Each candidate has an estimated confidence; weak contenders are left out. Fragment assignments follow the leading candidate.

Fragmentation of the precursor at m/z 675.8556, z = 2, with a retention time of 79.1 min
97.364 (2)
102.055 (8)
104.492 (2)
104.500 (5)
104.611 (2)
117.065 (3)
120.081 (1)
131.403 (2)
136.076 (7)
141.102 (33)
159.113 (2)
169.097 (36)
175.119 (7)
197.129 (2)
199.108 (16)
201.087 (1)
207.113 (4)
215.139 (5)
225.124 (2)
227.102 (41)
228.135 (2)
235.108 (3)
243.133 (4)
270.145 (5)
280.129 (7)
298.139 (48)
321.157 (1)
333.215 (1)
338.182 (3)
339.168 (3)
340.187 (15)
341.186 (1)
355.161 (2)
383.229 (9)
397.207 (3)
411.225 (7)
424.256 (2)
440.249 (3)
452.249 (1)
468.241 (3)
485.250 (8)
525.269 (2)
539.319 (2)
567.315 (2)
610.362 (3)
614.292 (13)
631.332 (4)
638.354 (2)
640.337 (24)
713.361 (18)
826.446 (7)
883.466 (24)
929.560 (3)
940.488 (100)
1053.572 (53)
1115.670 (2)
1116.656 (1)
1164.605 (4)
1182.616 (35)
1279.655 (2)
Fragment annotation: 175.12: y1; 338.18: y2; 485.25: y3; 614.29: y4; 713.36: y5; 826.45: y6; 883.47: y7; 940.49: y8; 1053.57: y9; 1182.62: y10; 640.34: y11(2+); 169.10: b2; 298.14: b3; 411.23: b4; 468.24: b5; 525.27: b6; 638.35: b7; 321.16: y2-NH3; 1164.61: y10-H2O; 631.33: y11-H2O(2+); 280.13: b3-H2O; 141.10: a2; 270.15: a3; 383.23: a4; 440.25: a5; 199.11: int. PE-CO; 215.14: int. EL-CO; 225.12: int. EL-H2O; 227.10: int. PE; 228.14: int. LGG; 243.13: int. EL; 340.19: int. PEL; 397.21: int. PELG; 567.32: int. PELGGL; 102.06: immonium E; 120.08: immonium F; 136.08: immonium Y
Top hit: APELGGLVEFYR
Estimated confidence: 0.99
Modifications: none
Formula: C63H95N15O18
Stretches of unproven order: none

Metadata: Biological source: Paracoccus denitrificans SD1. The study asks which enzymes let Paracoccus denitrificans grow on the PET monomer ethylene glycol. Label-free whole-cell proteomics compared cells grown on ethylene glycol with cells grown on glyoxylate, and also profiled laboratory-evolved strains grown on ethylene glycol. Sample conditions: material: cells. The digest was prepared with trypsin. Peptides were fragmented with HCD and the spectra were recorded on Orbitrap Exploris 480.